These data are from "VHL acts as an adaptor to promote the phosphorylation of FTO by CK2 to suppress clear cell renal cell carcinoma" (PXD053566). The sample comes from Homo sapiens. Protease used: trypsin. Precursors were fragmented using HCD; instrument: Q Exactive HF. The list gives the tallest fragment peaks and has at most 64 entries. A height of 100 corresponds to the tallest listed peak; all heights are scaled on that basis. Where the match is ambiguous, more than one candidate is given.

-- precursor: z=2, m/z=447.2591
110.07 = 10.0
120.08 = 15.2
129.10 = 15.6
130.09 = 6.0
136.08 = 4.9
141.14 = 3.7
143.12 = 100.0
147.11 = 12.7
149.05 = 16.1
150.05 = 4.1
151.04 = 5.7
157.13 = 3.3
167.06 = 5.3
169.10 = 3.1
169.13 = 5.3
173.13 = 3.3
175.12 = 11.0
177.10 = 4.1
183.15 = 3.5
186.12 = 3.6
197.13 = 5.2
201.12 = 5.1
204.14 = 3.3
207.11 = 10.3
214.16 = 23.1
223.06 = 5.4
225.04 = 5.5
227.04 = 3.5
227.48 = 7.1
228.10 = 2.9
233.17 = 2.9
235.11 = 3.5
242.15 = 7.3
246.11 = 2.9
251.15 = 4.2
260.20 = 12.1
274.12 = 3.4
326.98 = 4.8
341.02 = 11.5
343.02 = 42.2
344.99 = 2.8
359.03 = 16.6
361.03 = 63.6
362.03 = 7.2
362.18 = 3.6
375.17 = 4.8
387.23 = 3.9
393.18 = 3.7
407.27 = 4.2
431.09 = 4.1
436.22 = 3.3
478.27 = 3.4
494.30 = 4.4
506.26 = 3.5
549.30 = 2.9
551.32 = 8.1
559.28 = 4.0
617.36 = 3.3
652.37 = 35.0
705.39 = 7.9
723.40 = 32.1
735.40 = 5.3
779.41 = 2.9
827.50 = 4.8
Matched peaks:
- y1 +K, 147.11
- y2 +L, 260.20
- y3 +F, 407.27
- y4 +S, 494.30
- y5 +G, 551.32
- y6 +T, 652.37
- y7 +A, 723.40
- b2 +[+57.0215]-IA, 242.15
- y1-H2O, 129.10
- y1-NH3, 130.09
- y7-H2O, 705.39
- a1, 143.12
- a2, 214.16
- int SF-CO, 207.11
- int SF, 235.11
- int TGS, 246.11
- int TGSF, 393.18
- immonium F, 120.08
Suggested sequence: [+57.0215]-IATGSFLK
Reliability: very likely
Alternative assignments: none found
PTMs: carbamidomethylation on the N-terminus
Chemical formula: C41H68N10O12
Calculated mass: 892.5018 Da
Precursor error: +2.0 ppm
Bonds covered: 7 of 7
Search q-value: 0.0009
Protein match: Bifunctional phosphoribosylaminoimidazole carboxylase/phosphoribosylaminoimidazole succinocarboxamide synthetase (PAICS, P22234)
Species: Homo sapiens
Neutral mass: 892.504 Da
Order taken from the database: none